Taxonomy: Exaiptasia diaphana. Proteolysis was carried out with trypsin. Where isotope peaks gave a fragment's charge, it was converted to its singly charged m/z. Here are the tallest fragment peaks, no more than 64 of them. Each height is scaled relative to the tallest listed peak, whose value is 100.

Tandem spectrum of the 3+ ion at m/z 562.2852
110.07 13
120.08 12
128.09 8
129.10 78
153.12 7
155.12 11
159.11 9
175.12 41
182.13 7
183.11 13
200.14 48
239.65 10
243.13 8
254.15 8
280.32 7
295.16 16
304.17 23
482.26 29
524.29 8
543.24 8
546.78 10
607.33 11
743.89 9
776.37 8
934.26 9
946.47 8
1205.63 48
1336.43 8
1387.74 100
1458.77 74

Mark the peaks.
120.08 is imm. F; 175.12 is y(1); 182.13 is b(2)-H2O; 183.11 is b(2)-NH3; 200.14 is b(2); 239.65 is y(3)(2+); 243.13 is internal LE; 295.16 is y(4)-H2O(2+); 304.17 is y(4)(2+); 482.26 is b(9)(2+); 546.78 is y(9)(2+); 607.33 is y(4); 776.37 is y(6)-NH3; 946.47 is b(9)-NH3; 1205.63 is y(10); 1387.74 is y(12)-H3PO4; 1458.77 is y(13)-H3PO4

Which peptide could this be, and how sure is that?
KAS(ph)ILEGLADEFRR, very strong

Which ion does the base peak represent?
The m/z 1387.74 peak is y(12)-H3PO4, meaning the last 12 residues (SILEGLADEFRR), charge 1+ after loss of phosphoric acid.

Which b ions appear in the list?
b2 and b9.